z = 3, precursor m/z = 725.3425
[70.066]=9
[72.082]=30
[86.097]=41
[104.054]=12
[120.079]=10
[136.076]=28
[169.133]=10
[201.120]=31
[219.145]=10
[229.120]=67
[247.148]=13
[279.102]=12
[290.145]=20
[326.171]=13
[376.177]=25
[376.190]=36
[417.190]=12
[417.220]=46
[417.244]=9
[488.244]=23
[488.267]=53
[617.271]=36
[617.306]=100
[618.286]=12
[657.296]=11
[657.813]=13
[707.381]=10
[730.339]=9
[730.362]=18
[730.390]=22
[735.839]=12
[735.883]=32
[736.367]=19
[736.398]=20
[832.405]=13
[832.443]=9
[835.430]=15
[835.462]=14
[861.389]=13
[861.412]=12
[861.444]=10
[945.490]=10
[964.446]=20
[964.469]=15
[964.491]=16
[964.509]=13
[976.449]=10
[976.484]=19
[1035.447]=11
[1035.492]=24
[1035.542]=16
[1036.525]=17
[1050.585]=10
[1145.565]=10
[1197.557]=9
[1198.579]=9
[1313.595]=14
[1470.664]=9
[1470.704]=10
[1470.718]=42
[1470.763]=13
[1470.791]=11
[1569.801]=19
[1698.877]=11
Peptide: AAGGIHSLQEAYDMIEAGANR (99%)
Modifications: none; Theoretical neutral mass: 2173.0222 Da; Precursor mass error: -7.6 ppm; Share of listed intensity explained: 33%; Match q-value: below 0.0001; Protein match: Deoxyribose-phosphate aldolase (deoC, A5VHQ9); Location: 188-208
Interpreted peaks: 417.22 = y4, 488.27 = y5, 617.31 = y6, 730.39 = y7, 861.41 = y8, 976.45 = y9, 707.38 = b8, 835.43 = b9, 964.49 = b10, 1035.54 = b11, 1198.58 = b12, 1313.60 = b13, 657.30 = b13(2+), 86.10 = immonium L/I, 104.05 = immonium M, 136.08 = immonium Y

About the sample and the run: Recorded for this sample: organism: Lactobacillus reuteri; strain: ATCC 23272; material: cell pellet; time: 60 h growth; medium: MRS broth, anaerobic. Protein digestion was performed with trypsin. MS/MS acquired on TripleTOF 5600.